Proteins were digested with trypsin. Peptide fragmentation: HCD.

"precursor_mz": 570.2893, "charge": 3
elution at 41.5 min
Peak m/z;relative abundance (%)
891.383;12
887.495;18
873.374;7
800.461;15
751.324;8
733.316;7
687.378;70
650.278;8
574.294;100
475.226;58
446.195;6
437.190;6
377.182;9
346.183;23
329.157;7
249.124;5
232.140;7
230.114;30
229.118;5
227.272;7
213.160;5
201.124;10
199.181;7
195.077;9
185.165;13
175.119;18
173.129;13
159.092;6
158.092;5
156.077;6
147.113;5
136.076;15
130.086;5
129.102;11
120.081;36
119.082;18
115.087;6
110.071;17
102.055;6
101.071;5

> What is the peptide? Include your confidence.
TQFTGDTASLLVENGR (prob. 99%)

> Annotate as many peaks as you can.
imm Q at 101.07; imm E at 102.06; imm F at 120.08; y1-17 at 158.09; internal-SL-28 at 173.13; y1 at 175.12; internal-LV-28 at 185.17; internal-SL at 201.12; internal-LV at 213.16; internal-VE at 229.12; b2 at 230.11; y2 at 232.14; internal-FT at 249.12; y3-17 at 329.16; y3 at 346.18; b3 at 377.18; y4 at 475.23; y5 at 574.29; b6 at 650.28; y6 at 687.38; b7-18 at 733.32; b7 at 751.32; y7 at 800.46; y8 at 887.50; b9-18 at 891.38

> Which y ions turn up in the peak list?
y1, y2, y3, y4, y5, y6, y7 and y8.

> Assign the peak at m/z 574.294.
The peak at m/z 574.294 is assigned to y5, which represents the last 5 residues (VENGR), charge 1+.

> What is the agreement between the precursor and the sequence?
Theoretical m/z 570.2882; mass error +1.9 ppm.